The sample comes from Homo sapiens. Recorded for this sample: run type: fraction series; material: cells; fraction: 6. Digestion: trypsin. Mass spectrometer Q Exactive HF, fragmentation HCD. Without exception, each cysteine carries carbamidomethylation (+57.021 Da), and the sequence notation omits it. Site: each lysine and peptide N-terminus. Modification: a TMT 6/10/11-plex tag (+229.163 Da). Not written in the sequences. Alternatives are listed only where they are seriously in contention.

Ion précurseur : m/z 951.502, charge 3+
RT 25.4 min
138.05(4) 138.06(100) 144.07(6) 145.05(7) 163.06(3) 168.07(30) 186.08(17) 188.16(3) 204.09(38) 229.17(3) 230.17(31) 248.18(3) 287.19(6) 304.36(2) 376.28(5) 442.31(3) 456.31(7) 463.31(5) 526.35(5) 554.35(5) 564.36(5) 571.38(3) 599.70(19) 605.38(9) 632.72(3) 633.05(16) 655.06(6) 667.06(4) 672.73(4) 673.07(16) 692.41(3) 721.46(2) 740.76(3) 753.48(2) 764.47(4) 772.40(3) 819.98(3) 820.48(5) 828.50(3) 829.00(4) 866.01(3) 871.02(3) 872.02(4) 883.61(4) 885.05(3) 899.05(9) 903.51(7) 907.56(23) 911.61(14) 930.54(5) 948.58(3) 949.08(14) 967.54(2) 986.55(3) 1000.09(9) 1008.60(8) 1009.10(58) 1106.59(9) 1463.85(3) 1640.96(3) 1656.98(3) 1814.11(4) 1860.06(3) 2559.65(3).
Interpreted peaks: 138.06 = HexNAc fragment oxonium; 144.07 = HexNAc fragment oxonium; 168.07 = HexNAc-2H2O oxonium; 186.08 = HexNAc-H2O oxonium; 204.09 = HexNAc oxonium; 230.17 = intact tag; 287.19 = b1; 376.28 = y1; 456.31 = b5²⁺; 463.31 = y2; 526.35 = a4; 554.35 = b4; 564.36 = y3; 605.38 = Y0³⁺; 673.07 = Y1³⁺; 692.41 = y4; 740.76 = Y2³⁺; 764.47 = y10²⁺; 883.61 = a5; 903.51 = y6; 907.56 = Y0²⁺; 911.61 = b5; 1009.10 = Y1²⁺; 1814.11 = Y0
Proposed sequence: GPGIKPNQTSK carrying about 1038 Da of N-glycan of unsettled composition
Confidence: 90%
Alternative assignments: nothing close